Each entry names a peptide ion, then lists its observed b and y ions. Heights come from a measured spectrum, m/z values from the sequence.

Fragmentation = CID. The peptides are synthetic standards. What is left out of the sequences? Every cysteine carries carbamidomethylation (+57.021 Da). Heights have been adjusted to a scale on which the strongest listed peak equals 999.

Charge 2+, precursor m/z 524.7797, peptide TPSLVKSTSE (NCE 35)
> 199.11 / 290 b2
> 235.09 / 110 y2
> 286.14 / 60 b3
> 336.14 / 30 y3
> 382.21 / 40 y7²⁺
> 399.22 / 170 b4
> 407.74 / 30 b8²⁺
> 423.17 / 40 y4
> 425.73 / 60 y8²⁺
> 451.25 / 40 b9²⁺
> 474.26 / 999 y9²⁺
> 498.29 / 270 b5
> 551.27 / 430 y5
> 626.39 / 60 b6
> 650.34 / 939 y6
> 713.42 / 30 b7
> 763.42 / 190 y7
> 814.47 / 110 b8
> 850.45 / 649 y8
> 901.50 / 130 b9
> 947.50 / 20 y9

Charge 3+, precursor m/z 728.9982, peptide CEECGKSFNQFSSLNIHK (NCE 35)
> 284.17 / 57 y2
> 290.08 / 68 b2
> 356.21 / 23 y6²⁺
> 382.64 / 23 b6²⁺
> 397.26 / 57 y3
> 399.73 / 23 y7²⁺
> 419.12 / 148 b3
> 426.15 / 23 b7²⁺
> 473.26 / 57 y8²⁺
> 499.69 / 45 b8²⁺
> 511.30 / 148 y4
> 537.29 / 57 y9²⁺
> 556.71 / 148 b9²⁺
> 579.15 / 114 b4
> 594.31 / 57 y10²⁺
> 620.74 / 250 b10²⁺
> 624.38 / 114 y5
> 636.18 / 159 b5
> 667.85 / 34 y11²⁺
> 694.27 / 170 b11²⁺
> 711.41 / 999 y6
> 737.79 / 23 b12²⁺
> 764.27 / 57 b6
> 775.41 / 68 y13²⁺
> 781.31 / 57 b13²⁺
> 798.45 / 624 y7
> 803.92 / 250 y14²⁺
> 837.85 / 23 b14²⁺
> 851.30 / 34 b7
> 883.94 / 307 y15²⁺
> 894.87 / 45 b15²⁺
> 945.52 / 363 y8
> 948.46 / 511 y16²⁺
> 951.41 / 102 b16²⁺
> 998.37 / 91 b8
> 1012.98 / 57 y17²⁺
> 1019.94 / 340 b17²⁺
> 1073.57 / 57 y9
> 1112.41 / 45 b9
> 1187.62 / 57 y10
> 1240.47 / 34 b10
> 1387.54 / 11 b11

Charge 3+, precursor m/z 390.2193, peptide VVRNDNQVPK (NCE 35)
> 147.11 / 94 y1
> 172.12 / 12 y3²⁺
> 199.14 / 129 b2
> 236.15 / 24 y4²⁺
> 244.17 / 376 y2
> 292.66 / 118 b5²⁺
> 343.23 / 329 y3
> 349.68 / 188 b6²⁺
> 350.68 / 47 y6²⁺
> 355.25 / 35 b3
> 407.71 / 24 y7²⁺
> 413.71 / 282 b7²⁺
> 463.25 / 200 b8²⁺
> 469.29 / 94 b4
> 471.29 / 259 y4
> 485.76 / 999 y8²⁺
> 511.77 / 388 b9²⁺
> 535.29 / 306 y9²⁺
> 584.32 / 35 b5
> 585.34 / 59 y5
> 698.36 / 24 b6
> 826.42 / 35 b7

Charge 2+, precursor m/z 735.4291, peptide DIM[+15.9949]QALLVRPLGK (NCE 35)
> 376.15 / 50 b3
> 414.27 / 350 y4
> 504.21 / 50 b4
> 570.37 / 999 y5
> 575.25 / 350 b5
> 621.37 / 300 y11²⁺
> 669.44 / 699 y6
> 677.92 / 400 y12²⁺
> 688.33 / 250 b6
> 782.52 / 749 y7
> 801.42 / 200 b7
> 895.61 / 649 y8
> 900.49 / 200 b8
> 966.65 / 300 y9
> 1056.59 / 400 b9
> 1094.70 / 200 y10
> 1266.72 / 50 b11

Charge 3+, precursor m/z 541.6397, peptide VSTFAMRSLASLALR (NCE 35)
> 187.11 / 55 b2
> 280.18 / 55 y5²⁺
> 288.16 / 111 b3
> 315.70 / 55 y6²⁺
> 359.24 / 416 y3
> 397.20 / 28 b7²⁺
> 440.72 / 55 b8²⁺
> 472.32 / 166 y4
> 493.81 / 111 y9²⁺
> 497.26 / 389 b9²⁺
> 506.26 / 83 b5
> 532.78 / 611 b10²⁺
> 559.36 / 583 y5
> 576.30 / 55 b11²⁺
> 594.85 / 389 y11²⁺
> 630.39 / 694 y6
> 632.84 / 194 b12²⁺
> 668.38 / 555 y12²⁺
> 718.91 / 999 y13²⁺
> 724.90 / 83 b14²⁺
> 762.42 / 305 y14²⁺
> 830.51 / 55 y8
> 993.52 / 28 b9

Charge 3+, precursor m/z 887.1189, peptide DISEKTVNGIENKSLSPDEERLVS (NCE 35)
> 302.18 / 16 y5²⁺
> 316.15 / 31 b3
> 337.67 / 16 b6²⁺
> 387.21 / 16 b7²⁺
> 424.21 / 16 y7²⁺
> 445.19 / 31 b4
> 472.74 / 47 y8²⁺
> 474.30 / 62 y4
> 516.25 / 16 y9²⁺
> 529.28 / 47 b10²⁺
> 572.80 / 47 y10²⁺
> 573.29 / 62 b5
> 593.80 / 31 b11²⁺
> 603.35 / 219 y5
> 616.31 / 31 y11²⁺
> 650.82 / 31 b12²⁺
> 674.34 / 109 b6
> 680.36 / 109 y12²⁺
> 714.87 / 78 b13²⁺
> 732.39 / 265 y6
> 737.38 / 234 y13²⁺
> 758.39 / 234 b14²⁺
> 773.40 / 187 b7
> 801.90 / 172 y14²⁺
> 814.93 / 250 b15²⁺
> 847.42 / 156 y7
> 858.44 / 187 y15²⁺
> 906.97 / 47 b17²⁺
> 943.98 / 187 y17²⁺
> 944.47 / 999 y8
> 964.48 / 187 b18²⁺
> 993.51 / 250 y18²⁺
> 1029.01 / 31 b19²⁺
> 1031.50 / 749 y9
> 1044.03 / 640 y19²⁺
> 1057.55 / 156 b10
> 1093.53 / 47 b20²⁺
> 1108.08 / 219 y20²⁺
> 1144.58 / 312 y10
> 1171.58 / 47 b21²⁺
> 1172.60 / 156 y21²⁺
> 1186.59 / 125 b11
> 1216.12 / 125 y22²⁺
> 1228.12 / 78 b22²⁺
> 1231.62 / 437 y11
> 1272.66 / 16 y23²⁺
> 1277.65 / 16 b23²⁺
> 1300.64 / 62 b12
> 1359.71 / 62 y12
> 1428.73 / 31 b13
> 1473.75 / 31 y13

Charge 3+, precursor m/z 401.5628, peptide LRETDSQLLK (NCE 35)
> 147.11 / 428 y1
> 187.14 / 48 y3²⁺
> 200.12 / 24 b3²⁺
> 251.17 / 166 y4²⁺
> 260.20 / 380 y2
> 270.19 / 119 b2
> 294.69 / 404 y5²⁺
> 308.16 / 999 b5²⁺
> 351.67 / 476 b6²⁺
> 352.20 / 166 y6²⁺
> 373.28 / 880 y3
> 415.70 / 285 b7²⁺
> 467.25 / 48 y8²⁺
> 472.25 / 523 b8²⁺
> 500.28 / 166 b4
> 501.34 / 357 y4
> 528.79 / 380 b9²⁺
> 545.30 / 143 y9²⁺
> 588.37 / 571 y5
> 615.31 / 285 b5
> 702.34 / 71 b6
> 703.40 / 119 y6
> 830.40 / 71 b7
> 943.48 / 71 b8